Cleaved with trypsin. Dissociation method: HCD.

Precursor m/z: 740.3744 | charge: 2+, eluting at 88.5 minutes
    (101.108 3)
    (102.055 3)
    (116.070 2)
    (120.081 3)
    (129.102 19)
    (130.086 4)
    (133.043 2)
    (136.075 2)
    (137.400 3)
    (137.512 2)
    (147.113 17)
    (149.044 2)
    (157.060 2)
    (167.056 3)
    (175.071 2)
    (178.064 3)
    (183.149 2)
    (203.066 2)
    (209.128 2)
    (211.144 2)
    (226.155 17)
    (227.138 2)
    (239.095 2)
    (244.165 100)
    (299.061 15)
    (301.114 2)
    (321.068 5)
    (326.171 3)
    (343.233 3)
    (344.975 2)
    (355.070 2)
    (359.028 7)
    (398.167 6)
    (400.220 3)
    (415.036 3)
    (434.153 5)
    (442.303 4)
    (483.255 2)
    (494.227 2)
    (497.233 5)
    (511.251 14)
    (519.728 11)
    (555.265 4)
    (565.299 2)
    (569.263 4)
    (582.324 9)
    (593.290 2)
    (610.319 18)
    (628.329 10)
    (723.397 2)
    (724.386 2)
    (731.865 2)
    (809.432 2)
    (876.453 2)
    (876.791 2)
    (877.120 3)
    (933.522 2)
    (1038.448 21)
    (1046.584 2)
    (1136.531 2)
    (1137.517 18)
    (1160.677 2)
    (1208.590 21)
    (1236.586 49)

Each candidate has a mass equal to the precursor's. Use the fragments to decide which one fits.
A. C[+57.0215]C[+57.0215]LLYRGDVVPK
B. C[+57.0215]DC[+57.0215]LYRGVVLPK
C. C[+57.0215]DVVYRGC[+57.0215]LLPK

A. The number of matched b and y ions is 12 for A, 3 for B and 3 for C.

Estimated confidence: almost certain
Peak assignments:
| m/z | ion |
|---|---|
| 147.11 | y(1) |
| 244.17 | y(2) |
| 343.23 | y(3) |
| 442.30 | y(4) |
| 933.52 | y(8) |
| 321.07 | b(2) |
| 434.15 | b(3) |
| 1038.45 | b(8) |
| 519.73 | b(8)++ |
| 1137.52 | b(9) |
| 569.26 | b(9)++ |
| 1236.59 | b(10) |
| 129.10 | y(1)-H2O |
| 130.09 | y(1)-NH3 |
| 226.16 | y(2)-H2O |
| 227.14 | y(2)-NH3 |
| 133.04 | a(1) |
| 1208.59 | a(10) |
| 731.87 | precursor-NH3++ |
| 101.11 | imm K |
| 136.08 | imm Y |